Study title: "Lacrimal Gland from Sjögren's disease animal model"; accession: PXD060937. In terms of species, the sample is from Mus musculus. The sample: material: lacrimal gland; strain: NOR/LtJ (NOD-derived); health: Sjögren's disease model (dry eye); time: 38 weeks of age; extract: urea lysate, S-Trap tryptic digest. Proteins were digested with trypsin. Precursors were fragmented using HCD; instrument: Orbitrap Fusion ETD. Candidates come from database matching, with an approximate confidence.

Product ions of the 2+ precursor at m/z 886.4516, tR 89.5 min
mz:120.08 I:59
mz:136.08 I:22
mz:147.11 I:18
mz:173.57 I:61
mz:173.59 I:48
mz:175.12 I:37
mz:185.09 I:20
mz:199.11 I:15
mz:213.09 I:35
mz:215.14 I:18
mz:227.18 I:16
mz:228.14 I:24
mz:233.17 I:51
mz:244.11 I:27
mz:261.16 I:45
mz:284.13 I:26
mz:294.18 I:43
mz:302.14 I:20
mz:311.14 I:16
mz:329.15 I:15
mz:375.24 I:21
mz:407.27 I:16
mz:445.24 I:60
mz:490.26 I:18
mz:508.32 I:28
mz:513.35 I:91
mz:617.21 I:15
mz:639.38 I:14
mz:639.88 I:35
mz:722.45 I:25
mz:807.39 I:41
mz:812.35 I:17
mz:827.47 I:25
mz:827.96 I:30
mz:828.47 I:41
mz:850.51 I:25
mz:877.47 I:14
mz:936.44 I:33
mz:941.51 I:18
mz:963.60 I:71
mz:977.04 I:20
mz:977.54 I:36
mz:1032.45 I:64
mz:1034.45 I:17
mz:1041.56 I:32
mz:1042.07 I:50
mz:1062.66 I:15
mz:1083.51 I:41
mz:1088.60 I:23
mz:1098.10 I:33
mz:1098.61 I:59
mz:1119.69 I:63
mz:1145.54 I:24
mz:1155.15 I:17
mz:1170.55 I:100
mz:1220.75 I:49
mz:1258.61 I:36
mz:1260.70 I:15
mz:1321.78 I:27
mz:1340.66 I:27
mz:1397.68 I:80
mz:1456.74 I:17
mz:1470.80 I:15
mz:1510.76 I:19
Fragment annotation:
ion	m/z
y_1+ +K	147.11
y_2+ +F	294.18
y_3+ +L	407.27
y_4+ +T	508.32
y_6+ +TL	722.45
y_7+ +Q	850.51
y_8+ +L	963.60
y_9+ +V	1062.66
y_10+ +G	1119.69
y_11+ +T	1220.75
y_12+ +T	1321.78
y_13+ +C[+45.9877]	1470.80
b_3+ +ETA	302.14
b_2-H2O+	213.09
b_3-H2O+	284.13
b_10-H2O+	1032.45
immonium F	120.08
Proposed peptides: {"ETAC[+45.9877]TTGVLQTLTLFK": "99%"}
Modifications: methylthio (MMTS) blocking on C4
Chemical formula: C77H130N18O25S2
Theoretical neutral mass: 1770.8896 Da
Bonds covered: 12 of 15
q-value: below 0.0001
Precursor neutral mass: 1770.889 Da
Stretches of unproven order: E1-A3, T11-L12